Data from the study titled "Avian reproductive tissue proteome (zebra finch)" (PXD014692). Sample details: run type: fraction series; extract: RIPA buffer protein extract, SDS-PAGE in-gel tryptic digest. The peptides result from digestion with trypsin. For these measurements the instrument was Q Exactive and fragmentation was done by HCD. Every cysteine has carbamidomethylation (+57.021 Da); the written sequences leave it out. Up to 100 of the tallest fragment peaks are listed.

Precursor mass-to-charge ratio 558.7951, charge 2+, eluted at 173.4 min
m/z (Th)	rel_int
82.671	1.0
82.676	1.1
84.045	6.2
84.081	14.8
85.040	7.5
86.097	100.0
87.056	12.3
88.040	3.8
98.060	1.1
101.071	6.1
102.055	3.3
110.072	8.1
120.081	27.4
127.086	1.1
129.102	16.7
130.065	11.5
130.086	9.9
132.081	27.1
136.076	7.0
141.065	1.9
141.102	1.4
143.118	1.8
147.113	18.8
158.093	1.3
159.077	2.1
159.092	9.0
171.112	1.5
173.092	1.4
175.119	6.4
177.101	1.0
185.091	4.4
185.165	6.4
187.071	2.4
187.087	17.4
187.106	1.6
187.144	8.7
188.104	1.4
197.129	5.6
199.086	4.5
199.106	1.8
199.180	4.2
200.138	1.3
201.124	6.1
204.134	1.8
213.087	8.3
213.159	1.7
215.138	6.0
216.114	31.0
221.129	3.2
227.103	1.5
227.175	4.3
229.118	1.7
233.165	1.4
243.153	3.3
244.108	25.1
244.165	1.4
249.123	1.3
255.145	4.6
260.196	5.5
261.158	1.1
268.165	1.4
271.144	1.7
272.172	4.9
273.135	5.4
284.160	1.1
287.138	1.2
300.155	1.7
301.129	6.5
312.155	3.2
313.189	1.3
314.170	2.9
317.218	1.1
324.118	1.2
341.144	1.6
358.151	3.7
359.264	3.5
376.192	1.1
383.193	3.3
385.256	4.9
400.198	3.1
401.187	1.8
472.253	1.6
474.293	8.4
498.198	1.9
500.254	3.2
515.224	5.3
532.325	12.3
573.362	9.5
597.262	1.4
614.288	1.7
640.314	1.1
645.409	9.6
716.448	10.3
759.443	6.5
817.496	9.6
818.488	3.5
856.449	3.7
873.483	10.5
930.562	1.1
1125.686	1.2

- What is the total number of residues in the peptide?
  The peptide is 9 residues long.

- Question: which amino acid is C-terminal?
  Lysine, i.e. K.

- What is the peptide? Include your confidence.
  GWNWVDVIK
Posterior probability: 99%
Next best: none found

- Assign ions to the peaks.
  84.081 [imm K-17]; 86.097 [imm L/I]; 87.056 [imm N]; 88.040 [imm D]; 129.102 [y_1-18]; 130.086 [y_1-17]; 147.113 [y_1]; 159.092 [imm W]; 216.114 [a_2]; 244.108 [b_2]; 260.196 [y_2]; 314.170 [int VDV]; 358.151 [b_3]; 359.264 [y_3]; 400.198 [int NWV]; 474.293 [y_4]; 500.254 [int WVDV]; 515.224 [int NWVD]; 573.362 [y_5]; 759.443 [y_6]; 856.449 [y_7-17]; 873.483 [y_7]

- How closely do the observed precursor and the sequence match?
  Error in ppm: -0.7 (calculated m/z 558.7955).

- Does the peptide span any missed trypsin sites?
  Missed sites: 0.

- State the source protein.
  RWD domain containing 4 (RWDD4, A0A674HAS2), residues 167 to 175.

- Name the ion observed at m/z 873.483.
  The ion observed at m/z 873.483 is y_7. It represents the last 7 residues (NWVDVIK), charge 1+.